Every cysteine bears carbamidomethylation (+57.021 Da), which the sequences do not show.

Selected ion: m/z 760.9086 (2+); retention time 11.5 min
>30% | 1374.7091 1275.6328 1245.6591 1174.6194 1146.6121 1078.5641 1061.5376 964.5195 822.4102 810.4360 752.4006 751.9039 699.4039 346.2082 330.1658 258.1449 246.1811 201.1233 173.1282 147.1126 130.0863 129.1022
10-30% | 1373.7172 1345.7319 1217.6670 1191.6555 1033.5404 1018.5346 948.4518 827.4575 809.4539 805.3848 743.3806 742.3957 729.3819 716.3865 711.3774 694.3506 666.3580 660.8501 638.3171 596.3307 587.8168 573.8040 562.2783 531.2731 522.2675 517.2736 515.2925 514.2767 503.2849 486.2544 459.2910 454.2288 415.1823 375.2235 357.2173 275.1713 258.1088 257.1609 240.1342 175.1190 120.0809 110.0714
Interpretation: SLEINHQPVQEVK - 0.99
Calculated mass: 1519.7995 Da; Cleavages seen: 10 of 12; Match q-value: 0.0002; Source protein: Eukaryotic translation initiation factor 5B (FUN12, P39730)
Peak assignments: {"110.0714": "imm(H)", "129.1022": "y1-H2O", "130.0863": "y1-NH3", "147.1126": "y1", "173.1282": "a2", "201.1233": "b2", "246.1811": "y2", "258.1088": "int QE", "330.1658": "b3", "357.2173": "y3-H2O", "375.2235": "y3", "454.2288": "int PVQE", "486.2544": "y4-NH3", "503.2849": "y4", "531.2731": "y9-NH3^2", "573.8040": "b10^2", "587.8168": "y10-NH3^2", "596.3307": "y10^2", "638.3171": "b11^2", "660.8501": "y11^2", "666.3580": "a6", "694.3506": "b6", "699.4039": "y6", "751.9039": "prec-H2O^2", "752.4006": "prec-NH3^2", "805.3848": "b7-NH3", "809.4539": "y7-H2O", "810.4360": "y7-NH3", "822.4102": "b7", "827.4575": "y7", "964.5195": "y8", "1018.5346": "b9", "1061.5376": "y9-NH3", "1078.5641": "y9", "1174.6194": "y10-NH3", "1191.6555": "y10", "1275.6328": "b11", "1374.7091": "b12"}

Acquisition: This sample is of Saccharomyces cerevisiae origin. Conditions of this sample: material: affinity-purified protein complexes from cell lysate; medium: YPD rich medium; time: grown to OD600 1.0; extract: anti-FLAG or IgG bead affinity purification, on-bead trypsin digest. The proteins had been digested by trypsin. Spectra from Q Exactive HF, fragmentation method HCD.